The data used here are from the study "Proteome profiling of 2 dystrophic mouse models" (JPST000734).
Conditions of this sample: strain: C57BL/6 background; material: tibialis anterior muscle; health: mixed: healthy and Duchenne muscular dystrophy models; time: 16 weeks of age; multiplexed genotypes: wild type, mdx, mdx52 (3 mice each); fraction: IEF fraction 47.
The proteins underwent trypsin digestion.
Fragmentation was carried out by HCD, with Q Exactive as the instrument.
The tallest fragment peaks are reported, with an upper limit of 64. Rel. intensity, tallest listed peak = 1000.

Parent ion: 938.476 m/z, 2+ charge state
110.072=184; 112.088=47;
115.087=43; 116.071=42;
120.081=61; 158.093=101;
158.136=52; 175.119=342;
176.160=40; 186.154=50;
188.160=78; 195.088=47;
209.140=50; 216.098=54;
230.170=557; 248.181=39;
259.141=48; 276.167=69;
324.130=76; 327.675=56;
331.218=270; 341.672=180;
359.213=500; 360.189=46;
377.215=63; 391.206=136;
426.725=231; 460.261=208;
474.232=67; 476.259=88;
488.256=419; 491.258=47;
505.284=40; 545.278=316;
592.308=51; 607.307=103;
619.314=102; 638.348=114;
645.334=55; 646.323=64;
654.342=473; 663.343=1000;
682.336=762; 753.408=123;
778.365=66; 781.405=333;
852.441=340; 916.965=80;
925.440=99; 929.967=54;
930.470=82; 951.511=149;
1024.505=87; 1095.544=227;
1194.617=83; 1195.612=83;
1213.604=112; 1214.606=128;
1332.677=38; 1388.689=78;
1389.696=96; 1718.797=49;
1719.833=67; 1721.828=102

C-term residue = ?
R = arginine.

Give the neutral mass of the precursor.
1874.937 Da, found by subtracting 1.00728 from the m/z and multiplying the difference by 2.

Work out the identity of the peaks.
y1	175.119
y2	276.167
y3	377.215
y4	491.258
y5	592.308
y6	663.343
y7	778.365
y8	925.440
y9	1024.505
y10	1095.544
y11	1194.617
y13	1388.689
b1	359.213
b2	488.256
b3	545.278
b4	682.336
b5	781.405
b6	852.441
b7	951.511
b7^2+	476.259
b9	1213.604
b9^2+	607.307
y1-NH3	158.093
y2-NH3	259.141
y3-NH3	360.189
y4-NH3	474.232
y6-H2O	645.334
a1	331.218
a2	460.261
a4	654.342
a5	753.408
p-NH3^2+	929.967
internal-GH	195.088
internal-TN	216.098
internal-EGH	324.130
immonium H	110.072
immonium R-NH3	112.088
immonium F	120.081
tag ion	230.170
p-NH3^2+ isotope	930.470
y11 isotope	1195.612
b9 isotope	1214.606
y13 isotope	1389.696

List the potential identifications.
[+229.1629]-EEGHVAVFDATNTTR (very strong)

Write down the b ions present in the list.
b1, b2, b3, b4, b5, b6, b7 and b9.